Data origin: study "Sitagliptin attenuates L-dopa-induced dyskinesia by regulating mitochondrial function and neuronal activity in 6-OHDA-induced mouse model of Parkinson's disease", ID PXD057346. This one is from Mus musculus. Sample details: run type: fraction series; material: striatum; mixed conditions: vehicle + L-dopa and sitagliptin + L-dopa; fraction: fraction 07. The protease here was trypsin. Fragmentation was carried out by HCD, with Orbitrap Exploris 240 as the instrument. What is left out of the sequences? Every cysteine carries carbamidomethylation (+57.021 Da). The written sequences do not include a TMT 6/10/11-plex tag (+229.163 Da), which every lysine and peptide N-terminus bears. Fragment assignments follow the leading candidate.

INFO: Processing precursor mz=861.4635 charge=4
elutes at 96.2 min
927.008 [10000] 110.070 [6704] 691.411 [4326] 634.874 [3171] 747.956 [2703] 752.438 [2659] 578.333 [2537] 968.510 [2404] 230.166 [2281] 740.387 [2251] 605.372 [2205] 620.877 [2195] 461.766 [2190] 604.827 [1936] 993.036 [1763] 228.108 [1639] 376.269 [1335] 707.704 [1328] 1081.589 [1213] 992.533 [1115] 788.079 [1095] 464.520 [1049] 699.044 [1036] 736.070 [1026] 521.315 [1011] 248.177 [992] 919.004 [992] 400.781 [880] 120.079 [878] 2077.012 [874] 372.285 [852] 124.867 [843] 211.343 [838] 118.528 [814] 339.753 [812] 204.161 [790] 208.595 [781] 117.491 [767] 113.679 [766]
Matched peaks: y1 +K = 376.269, y4 +GTA = 605.372, y5 +F = 752.438, y7 +TD = 968.510, y8 +I = 1081.589, b5^2 = 521.315, b6^2 +N = 578.333, b7^2 +I = 634.874, b8^2 +L = 691.411, b9^2 +L = 747.956, b12^2 +NED = 927.008, b13^2 +M = 992.533, b14^3 +H = 707.704, b16^3 +IQ = 788.079, imm. H = 110.070, imm. F = 120.079, cleaved tag = 230.166, b13^2 M+1 = 993.036
Suggested sequence: DLKPENILLNEDMHIQITDFGTAK [fairly high, 90%]
PTMs: only the fixed ones
Chemical formula: C145[13C]12H255N34[15N]3O46S
Intensity explained: 67%
Cleavages seen: 13 of 23
Precursor neutral mass: 3441.825 Da